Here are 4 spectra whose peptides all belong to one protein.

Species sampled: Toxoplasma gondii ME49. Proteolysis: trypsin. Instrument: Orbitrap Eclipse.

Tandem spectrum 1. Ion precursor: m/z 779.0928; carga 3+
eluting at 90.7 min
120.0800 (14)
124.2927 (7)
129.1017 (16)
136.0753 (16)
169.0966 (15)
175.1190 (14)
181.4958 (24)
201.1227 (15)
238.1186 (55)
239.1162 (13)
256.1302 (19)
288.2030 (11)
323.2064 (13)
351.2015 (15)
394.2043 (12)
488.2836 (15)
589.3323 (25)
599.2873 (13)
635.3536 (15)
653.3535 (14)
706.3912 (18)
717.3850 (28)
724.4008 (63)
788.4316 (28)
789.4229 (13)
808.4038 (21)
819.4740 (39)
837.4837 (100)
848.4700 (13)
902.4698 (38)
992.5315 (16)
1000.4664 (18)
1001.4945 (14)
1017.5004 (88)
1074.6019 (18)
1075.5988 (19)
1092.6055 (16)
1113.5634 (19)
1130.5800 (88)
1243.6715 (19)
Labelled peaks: 175.1190 [y1]; 288.2030 [y2]; 488.2836 [y4]; 589.3323 [y5]; 717.3850 [y6]; 788.4316 [y7]; 902.4698 [y8]; 1017.5004 [y9]; 1130.5800 [y10]; 1243.6715 [y11]; 239.1162 [b2]; 724.4008 [b7]; 837.4837 [b8]; 1092.6055 [b11]; 1000.4664 [y9-NH3]; 1113.5634 [y10-NH3]; 635.3536 [b6-H2O]; 706.3912 [b7-H2O]; 819.4740 [b8-H2O]; 1074.6019 [b11-H2O]; 169.0966 [int(PA)]; 201.1227 [int(LS)]; 238.1186 [int(PAS-H2O)]; 256.1302 [int(PAS)]; 1075.5988 [b11-H2O isotope]
Suggested sequence: THTLSIALPASIIDNAQTAELR 0.99

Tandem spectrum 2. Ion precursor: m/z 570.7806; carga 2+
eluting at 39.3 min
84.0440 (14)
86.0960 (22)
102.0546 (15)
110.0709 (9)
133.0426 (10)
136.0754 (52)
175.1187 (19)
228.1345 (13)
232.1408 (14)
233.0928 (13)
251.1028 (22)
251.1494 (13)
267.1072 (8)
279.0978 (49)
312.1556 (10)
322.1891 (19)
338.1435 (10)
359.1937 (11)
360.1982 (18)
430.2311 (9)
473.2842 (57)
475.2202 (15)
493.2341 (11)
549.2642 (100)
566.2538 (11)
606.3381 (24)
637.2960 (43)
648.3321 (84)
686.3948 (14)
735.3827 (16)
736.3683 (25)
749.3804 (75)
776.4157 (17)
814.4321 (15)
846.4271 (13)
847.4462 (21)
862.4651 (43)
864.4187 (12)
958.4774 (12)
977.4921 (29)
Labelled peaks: 175.1187 [y1]; 549.2642 [y5]; 648.3321 [y6]; 749.3804 [y7]; 862.4651 [y8]; 977.4921 [y9]; 279.0978 [b2]; 493.2341 [b4]; 475.2202 [b4-H2O]; 251.1028 [a2]; 359.1937 [int(TVGT)]; 84.0440 [imm E-H2O]; 86.0960 [imm L/I]; 102.0546 [imm E]; 136.0754 [imm Y]
Suggested sequence: YDLTVGTSER 0.99

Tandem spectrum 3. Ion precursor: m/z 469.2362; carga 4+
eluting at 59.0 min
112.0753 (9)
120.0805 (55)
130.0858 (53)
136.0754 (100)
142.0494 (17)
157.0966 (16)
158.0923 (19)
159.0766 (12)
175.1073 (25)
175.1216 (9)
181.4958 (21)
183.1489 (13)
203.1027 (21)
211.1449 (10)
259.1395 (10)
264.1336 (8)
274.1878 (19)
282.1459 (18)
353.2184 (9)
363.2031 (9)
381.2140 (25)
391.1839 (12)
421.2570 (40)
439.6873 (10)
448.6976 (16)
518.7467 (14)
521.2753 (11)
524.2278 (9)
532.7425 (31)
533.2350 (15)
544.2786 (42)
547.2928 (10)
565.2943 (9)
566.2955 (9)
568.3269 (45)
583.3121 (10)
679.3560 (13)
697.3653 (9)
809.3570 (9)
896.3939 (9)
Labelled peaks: 175.1216 [y1]; 274.1878 [y2]; 421.2570 [y3]; 568.3269 [y4]; 697.3653 [y5]; 809.3570 [b8]; 896.3939 [b9]; 448.6976 [b9 2+]; 532.7425 [b11 2+]; 158.0923 [y1-NH3]; 679.3560 [y5-H2O]; 439.6873 [b9-H2O 2+]; 524.2278 [b11-NH3 2+]; 120.0805 [imm F]
Suggested sequence: GANKDEGHSPALEFFVR 0.99

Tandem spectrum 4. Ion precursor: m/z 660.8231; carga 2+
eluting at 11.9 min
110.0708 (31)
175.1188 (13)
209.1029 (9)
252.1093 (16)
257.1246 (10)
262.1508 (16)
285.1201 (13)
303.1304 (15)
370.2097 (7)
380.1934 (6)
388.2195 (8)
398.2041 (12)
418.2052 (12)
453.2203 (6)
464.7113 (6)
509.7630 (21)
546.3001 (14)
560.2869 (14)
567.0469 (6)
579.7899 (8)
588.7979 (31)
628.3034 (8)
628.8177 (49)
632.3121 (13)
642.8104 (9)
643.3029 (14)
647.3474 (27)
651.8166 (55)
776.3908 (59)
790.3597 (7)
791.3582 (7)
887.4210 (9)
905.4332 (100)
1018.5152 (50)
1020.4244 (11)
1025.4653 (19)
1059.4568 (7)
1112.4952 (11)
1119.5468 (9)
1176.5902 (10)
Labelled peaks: 175.1188 [y1]; 418.2052 [y3]; 546.3001 [y4]; 647.3474 [y5]; 776.3908 [y6]; 905.4332 [y7]; 453.2203 [y7 2+]; 1018.5152 [y8]; 509.7630 [y8 2+]; 560.2869 [y9 2+]; 1176.5902 [y10]; 588.7979 [y10 2+]; 632.3121 [y11 2+]; 303.1304 [b4]; 887.4210 [y7-H2O]; 579.7899 [y10-H2O 2+]; 285.1201 [b4-H2O]; 398.2041 [b5-H2O]; 651.8166 [precursor-H2O 2+]
Suggested sequence: GSGTLEETKNER 0.99

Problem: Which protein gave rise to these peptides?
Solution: RNA methyltransferase (TGME49_285950, S8F8I2).

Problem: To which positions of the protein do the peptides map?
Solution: GSGTLEETKNER (252-263), THTLSIALPASIIDNAQTAELR (482-503), GANKDEGHSPALEFFVR (535-551), YDLTVGTSER (735-744).

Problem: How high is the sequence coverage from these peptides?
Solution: The protein has 833 residues and they cover 61 of them (7%).